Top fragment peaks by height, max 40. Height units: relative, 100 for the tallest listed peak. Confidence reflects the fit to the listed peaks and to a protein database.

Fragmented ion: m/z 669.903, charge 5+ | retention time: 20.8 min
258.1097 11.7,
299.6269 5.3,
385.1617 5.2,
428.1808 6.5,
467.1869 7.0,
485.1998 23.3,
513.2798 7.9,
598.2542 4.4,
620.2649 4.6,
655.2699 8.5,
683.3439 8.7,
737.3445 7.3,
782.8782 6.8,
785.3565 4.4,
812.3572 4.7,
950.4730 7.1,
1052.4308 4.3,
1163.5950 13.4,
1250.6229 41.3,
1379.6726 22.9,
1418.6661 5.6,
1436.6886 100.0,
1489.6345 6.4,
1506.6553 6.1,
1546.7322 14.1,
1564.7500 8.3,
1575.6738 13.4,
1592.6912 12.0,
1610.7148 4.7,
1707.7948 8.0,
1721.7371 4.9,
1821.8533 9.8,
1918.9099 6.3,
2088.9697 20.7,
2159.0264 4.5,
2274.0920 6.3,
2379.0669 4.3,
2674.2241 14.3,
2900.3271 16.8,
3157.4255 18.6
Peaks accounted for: y5 513.2798; y7 +P[Oxidation]G 683.3439; y10 +P[Oxidation]GP 950.4730; y12 +GR 1163.5950; y13 +S 1250.6229; y14 +E 1379.6726; y15 +G 1436.6886; y16 +Q 1564.7500; y16^2+ 782.8782; y19 +P[Oxidation]GS 1821.8533; y20 +P 1918.9099; y22 +P[Oxidation]G 2088.9697; y24 +GK 2274.0920; y31 2900.3271; y34 +P[Oxidation]GS 3157.4255; y16-18 1546.7322; internal P[Oxidation]GS 258.1097; internal P[Oxidation]GSP[Oxidation]G 428.1808; internal P[Oxidation]GSP[Oxidation]GG 485.1998
Best hit: GMP[Oxidation]GSP[Oxidation]GGP[Oxidation]GNDGKP[Oxidation]GPP[Oxidation]GSQGESGRP[Oxidation]GPP[Oxidation]GPSGPR
Certainty: 0.35
Observed mass: 3344.479 Da

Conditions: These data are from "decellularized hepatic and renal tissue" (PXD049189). The sample was taken from Mus musculus. Cleavage enzyme: trypsin. Data acquired on impact II.